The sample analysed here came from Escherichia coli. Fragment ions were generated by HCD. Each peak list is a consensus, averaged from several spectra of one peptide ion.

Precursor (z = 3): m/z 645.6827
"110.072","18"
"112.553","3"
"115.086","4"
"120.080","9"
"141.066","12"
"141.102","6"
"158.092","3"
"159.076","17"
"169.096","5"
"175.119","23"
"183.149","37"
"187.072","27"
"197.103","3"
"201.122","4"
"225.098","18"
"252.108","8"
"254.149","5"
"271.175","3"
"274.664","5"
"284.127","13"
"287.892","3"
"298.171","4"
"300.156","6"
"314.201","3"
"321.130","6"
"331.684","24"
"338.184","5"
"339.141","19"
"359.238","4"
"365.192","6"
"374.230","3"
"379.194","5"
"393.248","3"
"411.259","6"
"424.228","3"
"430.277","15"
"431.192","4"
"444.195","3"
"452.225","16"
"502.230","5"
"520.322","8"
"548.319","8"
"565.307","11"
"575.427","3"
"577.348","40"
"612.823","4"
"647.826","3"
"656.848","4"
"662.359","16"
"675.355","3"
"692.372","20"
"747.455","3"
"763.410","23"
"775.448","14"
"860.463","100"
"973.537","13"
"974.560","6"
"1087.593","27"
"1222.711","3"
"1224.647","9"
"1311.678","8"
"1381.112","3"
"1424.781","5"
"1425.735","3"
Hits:
1. ADLPLLSHN[Deamidated]LPADFAALR 99%
Mods: deamidation on N9
Molecular formula: C88H139N23O26
Intensity explained: 58%
Cleavages seen: 11 of 17
Protein: Threonine synthase (thrC, P00934)
Protein positions: 404-421
Taxon: Escherichia coli
Order not shown by the fragments: A1-D2, P4-L5, L6-N9, A16-L17
Annotation:
- 110.072: immonium H
- 120.080: immonium F
- 141.102: int(PA-CO)
- 158.092: y1-NH3
- 159.076: a2
- 169.096: int(PA)
- 175.119: y1
- 187.072: b2
- 197.103: int(SH-CO)
- 201.122: int(LS)
- 225.098: int(SH)
- 271.175: y2-NH3
- 284.127: int(PAD)
- 300.156: b3
- 338.184: int(LSH)
- 359.238: y3
- 379.194: b4-H2O
- 411.259: int(PLLS)
- 430.277: y4
- 431.192: int(PADF)
- 502.230: int(PADFA)
- 548.319: int(PLLSH)
- 577.348: y5
- 647.826: y12-H2O^2
- 692.372: y6
- 763.410: y7
- 860.463: y8
- 973.537: y9
- 1425.735: y13